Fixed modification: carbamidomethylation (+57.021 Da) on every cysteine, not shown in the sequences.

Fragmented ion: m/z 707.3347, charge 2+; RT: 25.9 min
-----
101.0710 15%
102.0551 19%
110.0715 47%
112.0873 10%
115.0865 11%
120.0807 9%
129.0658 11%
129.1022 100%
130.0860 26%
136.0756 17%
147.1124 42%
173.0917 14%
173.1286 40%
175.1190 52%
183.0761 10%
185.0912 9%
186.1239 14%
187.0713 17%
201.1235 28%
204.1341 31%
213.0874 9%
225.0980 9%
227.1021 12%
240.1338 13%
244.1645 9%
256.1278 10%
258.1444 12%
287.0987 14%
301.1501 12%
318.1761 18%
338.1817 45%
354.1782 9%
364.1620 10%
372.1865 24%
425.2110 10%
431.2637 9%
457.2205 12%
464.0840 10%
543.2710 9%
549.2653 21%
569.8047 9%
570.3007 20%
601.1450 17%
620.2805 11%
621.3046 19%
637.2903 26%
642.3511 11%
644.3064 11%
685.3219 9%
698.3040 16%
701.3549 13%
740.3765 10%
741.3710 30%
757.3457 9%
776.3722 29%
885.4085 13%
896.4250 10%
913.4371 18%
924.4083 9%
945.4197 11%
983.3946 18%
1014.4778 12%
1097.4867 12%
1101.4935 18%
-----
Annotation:
102.0551 → imm E
110.0715 → imm H
129.1022 → y_1-H2O
130.0860 → y_1-NH3
147.1124 → y_1
186.1239 → y_2-H2O
204.1341 → y_2
287.0987 → b_4
301.1501 → y_3-NH3
318.1761 → y_3
431.2637 → y_4
457.2205 → y_8^2
543.2710 → y_5-NH3
620.2805 → b_7-H2O
621.3046 → y_12^2
776.3722 → y_7
896.4250 → y_8-NH3
913.4371 → y_8
983.3946 → b_10
1014.4778 → y_9
Putative IDs: {"GDGGITHSEEINGK": "almost certain, 99%"}
Calculated mass: 1412.6532 Da; Explained intensity: 40%; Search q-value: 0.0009; From protein: Breast carcinoma-amplified sequence 1 (BCAS1, O75363); Position in protein: 454-467; Organism: Homo sapiens

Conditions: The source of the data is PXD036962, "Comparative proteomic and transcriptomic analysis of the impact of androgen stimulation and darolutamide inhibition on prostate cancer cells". Biological source: Homo sapiens. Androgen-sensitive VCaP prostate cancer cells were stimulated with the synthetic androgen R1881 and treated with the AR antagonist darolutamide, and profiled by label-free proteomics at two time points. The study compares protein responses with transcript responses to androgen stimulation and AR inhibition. VCaP cells lysed in 5% SDS, trypsin digestion (S-trap), high-pH reverse phase fractionation into 6 fractions, 2 h nanoLC-MS/MS on Q Exactive Plus, label-free quantification with MaxQuant. Sample details: strain: VCaP; material: prostate cancer cell line. The proteins were cleaved with trypsin. Setup: Q Exactive Plus, HCD.